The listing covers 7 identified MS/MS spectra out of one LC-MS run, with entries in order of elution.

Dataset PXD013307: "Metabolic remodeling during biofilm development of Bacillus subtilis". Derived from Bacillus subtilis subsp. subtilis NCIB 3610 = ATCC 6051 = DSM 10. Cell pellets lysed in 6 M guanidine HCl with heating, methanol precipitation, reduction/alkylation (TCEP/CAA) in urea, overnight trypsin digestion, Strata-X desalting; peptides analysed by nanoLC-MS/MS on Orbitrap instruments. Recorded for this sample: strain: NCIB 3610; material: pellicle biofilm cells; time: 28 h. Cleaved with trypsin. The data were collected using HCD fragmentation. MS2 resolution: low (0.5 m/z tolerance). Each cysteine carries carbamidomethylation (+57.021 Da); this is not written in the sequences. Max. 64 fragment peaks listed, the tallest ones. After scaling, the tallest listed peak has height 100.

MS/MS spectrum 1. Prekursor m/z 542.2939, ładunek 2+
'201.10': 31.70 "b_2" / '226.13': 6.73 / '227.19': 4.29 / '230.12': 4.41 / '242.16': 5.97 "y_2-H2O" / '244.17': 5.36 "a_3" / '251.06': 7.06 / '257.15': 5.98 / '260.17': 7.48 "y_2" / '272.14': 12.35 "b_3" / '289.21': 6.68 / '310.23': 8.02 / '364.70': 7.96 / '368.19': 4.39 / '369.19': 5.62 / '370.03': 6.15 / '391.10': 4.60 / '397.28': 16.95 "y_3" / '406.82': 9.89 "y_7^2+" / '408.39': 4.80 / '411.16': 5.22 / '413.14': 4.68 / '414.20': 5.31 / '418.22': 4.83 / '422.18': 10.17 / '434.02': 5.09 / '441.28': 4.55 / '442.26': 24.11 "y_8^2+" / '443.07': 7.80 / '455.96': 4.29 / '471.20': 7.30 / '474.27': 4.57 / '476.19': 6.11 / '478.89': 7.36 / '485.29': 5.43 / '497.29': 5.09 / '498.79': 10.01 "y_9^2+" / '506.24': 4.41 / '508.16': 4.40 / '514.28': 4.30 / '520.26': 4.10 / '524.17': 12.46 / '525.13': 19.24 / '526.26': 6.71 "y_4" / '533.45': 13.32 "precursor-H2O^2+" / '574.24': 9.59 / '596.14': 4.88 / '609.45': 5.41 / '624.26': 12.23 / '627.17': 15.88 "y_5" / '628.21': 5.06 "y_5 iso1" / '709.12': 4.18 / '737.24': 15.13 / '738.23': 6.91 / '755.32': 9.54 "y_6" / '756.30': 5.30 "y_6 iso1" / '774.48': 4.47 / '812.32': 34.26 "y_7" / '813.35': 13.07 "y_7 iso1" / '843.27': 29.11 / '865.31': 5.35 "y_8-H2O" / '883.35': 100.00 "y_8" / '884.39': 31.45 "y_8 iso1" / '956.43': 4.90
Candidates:
1. SIAGQTEHLK	confident, 99%
Chemical formula: C46H78N14O16
Mass error: +1.1 ppm

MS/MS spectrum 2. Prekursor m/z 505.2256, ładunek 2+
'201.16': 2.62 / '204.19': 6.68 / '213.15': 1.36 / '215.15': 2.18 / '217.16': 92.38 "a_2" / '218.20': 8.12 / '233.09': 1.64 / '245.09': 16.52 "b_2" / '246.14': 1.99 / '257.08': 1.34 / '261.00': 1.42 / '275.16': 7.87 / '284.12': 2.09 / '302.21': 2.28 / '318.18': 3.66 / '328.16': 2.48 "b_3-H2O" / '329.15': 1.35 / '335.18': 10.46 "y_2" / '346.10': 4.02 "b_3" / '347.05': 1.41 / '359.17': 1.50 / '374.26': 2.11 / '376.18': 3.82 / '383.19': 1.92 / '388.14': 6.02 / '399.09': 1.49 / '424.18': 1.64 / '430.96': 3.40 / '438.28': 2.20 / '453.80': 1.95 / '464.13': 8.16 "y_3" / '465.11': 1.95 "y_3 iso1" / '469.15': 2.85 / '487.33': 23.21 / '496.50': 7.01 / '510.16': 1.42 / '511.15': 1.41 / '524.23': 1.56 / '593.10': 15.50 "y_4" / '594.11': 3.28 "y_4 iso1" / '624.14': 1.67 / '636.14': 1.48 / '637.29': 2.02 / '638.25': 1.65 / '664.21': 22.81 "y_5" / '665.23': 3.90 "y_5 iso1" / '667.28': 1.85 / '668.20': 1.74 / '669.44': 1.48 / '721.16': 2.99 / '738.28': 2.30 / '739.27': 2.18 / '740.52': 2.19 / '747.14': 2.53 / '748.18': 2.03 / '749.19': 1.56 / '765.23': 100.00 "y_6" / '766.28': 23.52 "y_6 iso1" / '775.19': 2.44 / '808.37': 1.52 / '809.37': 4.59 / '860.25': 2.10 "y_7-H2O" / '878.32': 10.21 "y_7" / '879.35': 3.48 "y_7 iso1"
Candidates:
1. MITAEECR	confident, 99%
Chemical formula: C39H68N12O15S2
Mass error: -0.2 ppm

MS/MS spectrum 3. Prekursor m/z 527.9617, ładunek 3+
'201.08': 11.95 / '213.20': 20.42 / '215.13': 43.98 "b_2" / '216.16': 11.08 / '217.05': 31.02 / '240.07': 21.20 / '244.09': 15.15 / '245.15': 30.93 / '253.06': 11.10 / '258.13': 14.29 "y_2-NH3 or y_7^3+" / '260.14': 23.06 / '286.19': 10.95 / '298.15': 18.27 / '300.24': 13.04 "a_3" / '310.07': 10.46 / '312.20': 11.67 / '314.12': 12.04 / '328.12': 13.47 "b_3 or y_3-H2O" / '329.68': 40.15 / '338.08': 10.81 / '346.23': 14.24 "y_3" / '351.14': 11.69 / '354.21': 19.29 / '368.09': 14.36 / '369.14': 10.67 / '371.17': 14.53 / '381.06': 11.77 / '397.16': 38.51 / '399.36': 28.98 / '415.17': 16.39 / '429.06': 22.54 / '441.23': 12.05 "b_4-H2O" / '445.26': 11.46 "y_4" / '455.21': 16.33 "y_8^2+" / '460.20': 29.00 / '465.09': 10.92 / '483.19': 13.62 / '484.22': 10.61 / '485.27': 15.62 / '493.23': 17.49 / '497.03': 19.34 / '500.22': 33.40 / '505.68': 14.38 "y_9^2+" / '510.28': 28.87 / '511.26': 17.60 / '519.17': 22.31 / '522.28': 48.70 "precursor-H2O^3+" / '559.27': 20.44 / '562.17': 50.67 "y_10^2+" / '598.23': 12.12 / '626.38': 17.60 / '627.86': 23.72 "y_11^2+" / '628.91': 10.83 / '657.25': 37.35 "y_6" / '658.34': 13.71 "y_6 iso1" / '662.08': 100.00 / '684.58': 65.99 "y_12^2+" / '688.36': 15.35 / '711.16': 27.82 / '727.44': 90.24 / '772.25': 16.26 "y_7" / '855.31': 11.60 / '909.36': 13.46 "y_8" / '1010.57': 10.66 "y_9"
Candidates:
1. TIIMITHDPDVAKK	confident, 99%
Chemical formula: C70H120N18O21S
Mass error: +2.3 ppm

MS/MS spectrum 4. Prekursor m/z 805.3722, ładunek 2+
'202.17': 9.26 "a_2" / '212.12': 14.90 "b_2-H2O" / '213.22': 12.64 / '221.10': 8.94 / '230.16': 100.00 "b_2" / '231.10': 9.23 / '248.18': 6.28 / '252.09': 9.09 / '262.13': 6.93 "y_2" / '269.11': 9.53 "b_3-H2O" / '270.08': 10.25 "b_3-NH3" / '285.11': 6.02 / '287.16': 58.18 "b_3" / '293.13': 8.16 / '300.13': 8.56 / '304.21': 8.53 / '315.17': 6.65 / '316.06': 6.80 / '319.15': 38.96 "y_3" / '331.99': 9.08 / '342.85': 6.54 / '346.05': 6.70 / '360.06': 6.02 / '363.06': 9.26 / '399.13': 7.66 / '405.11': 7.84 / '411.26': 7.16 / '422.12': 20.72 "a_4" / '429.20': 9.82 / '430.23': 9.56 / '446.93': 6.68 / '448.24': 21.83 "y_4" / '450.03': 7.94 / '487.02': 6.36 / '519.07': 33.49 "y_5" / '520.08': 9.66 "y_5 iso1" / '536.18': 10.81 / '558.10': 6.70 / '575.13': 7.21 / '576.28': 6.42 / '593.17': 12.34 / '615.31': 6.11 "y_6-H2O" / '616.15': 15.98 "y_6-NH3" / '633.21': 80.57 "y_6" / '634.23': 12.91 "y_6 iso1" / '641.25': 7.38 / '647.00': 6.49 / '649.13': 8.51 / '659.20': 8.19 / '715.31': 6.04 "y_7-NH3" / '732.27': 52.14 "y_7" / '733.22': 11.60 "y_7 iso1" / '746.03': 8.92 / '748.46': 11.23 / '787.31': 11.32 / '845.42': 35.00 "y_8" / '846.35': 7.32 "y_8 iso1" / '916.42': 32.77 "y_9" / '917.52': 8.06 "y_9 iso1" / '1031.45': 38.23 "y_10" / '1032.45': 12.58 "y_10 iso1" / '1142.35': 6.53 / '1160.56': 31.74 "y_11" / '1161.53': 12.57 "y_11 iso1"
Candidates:
1. TQGYEDALVNAEGDK	confident, 99%
Chemical formula: C67H104N18O28
Mass error: +1.9 ppm

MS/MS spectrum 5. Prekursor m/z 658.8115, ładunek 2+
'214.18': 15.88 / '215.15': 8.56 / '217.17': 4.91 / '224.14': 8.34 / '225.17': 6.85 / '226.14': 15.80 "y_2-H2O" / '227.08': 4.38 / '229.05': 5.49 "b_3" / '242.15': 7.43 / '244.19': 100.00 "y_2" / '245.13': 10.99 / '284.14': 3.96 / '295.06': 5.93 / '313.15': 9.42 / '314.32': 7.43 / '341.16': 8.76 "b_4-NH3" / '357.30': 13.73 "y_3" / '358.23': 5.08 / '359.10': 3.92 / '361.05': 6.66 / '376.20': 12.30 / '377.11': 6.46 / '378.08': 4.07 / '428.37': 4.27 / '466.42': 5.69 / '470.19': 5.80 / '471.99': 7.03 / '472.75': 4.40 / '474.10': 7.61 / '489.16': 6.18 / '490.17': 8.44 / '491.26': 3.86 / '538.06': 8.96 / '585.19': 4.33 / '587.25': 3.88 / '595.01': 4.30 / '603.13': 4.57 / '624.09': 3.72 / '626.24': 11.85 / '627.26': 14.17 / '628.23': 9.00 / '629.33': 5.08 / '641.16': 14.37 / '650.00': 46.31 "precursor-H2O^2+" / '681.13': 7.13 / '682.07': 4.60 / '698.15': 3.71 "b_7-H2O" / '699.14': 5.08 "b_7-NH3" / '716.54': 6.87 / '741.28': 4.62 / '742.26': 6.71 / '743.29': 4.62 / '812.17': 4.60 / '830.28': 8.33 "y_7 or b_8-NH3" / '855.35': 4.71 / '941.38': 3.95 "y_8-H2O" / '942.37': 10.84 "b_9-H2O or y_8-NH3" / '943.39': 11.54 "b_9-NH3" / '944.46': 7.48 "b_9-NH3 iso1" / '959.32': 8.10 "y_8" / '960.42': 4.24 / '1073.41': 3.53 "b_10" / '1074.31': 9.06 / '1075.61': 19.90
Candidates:
1. GNGEENDMLIPK	confident, 99%
Chemical formula: C54H89N15O21S
Mass error: +0.5 ppm

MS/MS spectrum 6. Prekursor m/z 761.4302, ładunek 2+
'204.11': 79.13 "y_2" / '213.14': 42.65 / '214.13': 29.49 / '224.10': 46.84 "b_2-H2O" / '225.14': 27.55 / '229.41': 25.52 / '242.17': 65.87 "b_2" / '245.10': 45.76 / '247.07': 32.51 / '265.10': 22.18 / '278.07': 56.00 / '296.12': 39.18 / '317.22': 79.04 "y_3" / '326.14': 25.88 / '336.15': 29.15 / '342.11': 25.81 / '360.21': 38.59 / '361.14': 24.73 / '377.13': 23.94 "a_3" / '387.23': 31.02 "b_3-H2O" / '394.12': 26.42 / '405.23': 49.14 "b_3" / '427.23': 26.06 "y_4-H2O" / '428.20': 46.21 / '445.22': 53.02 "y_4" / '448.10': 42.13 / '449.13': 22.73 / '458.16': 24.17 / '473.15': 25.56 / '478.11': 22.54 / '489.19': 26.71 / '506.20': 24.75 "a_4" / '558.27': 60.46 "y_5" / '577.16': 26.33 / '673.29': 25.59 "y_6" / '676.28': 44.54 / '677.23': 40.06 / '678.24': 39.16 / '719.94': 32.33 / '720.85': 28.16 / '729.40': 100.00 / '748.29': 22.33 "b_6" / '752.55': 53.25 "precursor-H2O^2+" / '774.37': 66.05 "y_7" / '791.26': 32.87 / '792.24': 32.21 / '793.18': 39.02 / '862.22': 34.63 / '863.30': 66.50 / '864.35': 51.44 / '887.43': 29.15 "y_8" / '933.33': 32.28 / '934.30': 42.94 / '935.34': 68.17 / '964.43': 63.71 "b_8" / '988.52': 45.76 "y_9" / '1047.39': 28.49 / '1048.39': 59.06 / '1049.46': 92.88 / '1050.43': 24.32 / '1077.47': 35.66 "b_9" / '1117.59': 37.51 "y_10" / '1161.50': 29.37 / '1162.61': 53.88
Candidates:
1. KLYETITDIQLGK	confident, 99%
Chemical formula: C69H116N16O22
Mass error: +0.6 ppm

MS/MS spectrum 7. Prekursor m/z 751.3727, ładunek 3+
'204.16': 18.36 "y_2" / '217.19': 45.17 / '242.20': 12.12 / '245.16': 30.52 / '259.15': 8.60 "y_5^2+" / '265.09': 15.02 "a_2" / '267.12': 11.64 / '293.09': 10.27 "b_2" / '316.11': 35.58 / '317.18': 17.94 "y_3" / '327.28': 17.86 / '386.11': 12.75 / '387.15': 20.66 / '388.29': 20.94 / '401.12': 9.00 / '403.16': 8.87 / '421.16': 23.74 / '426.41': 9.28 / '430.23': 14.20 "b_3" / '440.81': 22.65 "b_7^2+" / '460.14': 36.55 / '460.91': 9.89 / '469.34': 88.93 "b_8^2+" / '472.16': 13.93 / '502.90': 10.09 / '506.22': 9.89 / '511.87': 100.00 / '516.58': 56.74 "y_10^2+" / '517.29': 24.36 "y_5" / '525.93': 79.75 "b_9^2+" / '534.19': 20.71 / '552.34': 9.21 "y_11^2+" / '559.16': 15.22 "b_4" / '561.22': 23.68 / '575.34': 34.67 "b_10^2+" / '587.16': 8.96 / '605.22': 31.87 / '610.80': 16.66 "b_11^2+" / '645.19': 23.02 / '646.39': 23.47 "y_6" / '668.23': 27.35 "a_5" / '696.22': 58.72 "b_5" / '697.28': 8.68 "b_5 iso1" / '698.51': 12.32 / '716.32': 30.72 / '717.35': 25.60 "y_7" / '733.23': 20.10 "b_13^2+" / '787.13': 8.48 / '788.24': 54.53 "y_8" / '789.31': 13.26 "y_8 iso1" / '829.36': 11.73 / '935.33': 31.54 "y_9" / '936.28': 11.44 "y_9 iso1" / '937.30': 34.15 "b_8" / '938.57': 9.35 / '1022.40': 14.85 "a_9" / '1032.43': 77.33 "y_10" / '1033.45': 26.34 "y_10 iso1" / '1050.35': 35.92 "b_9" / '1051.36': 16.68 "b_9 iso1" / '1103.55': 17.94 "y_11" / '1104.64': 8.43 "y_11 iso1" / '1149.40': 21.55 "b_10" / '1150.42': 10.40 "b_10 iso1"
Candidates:
1. YEHEHPSGIVAPFAAEEALGK	confident, 99%
Chemical formula: C102H150N26O32
Mass error: +2.4 ppm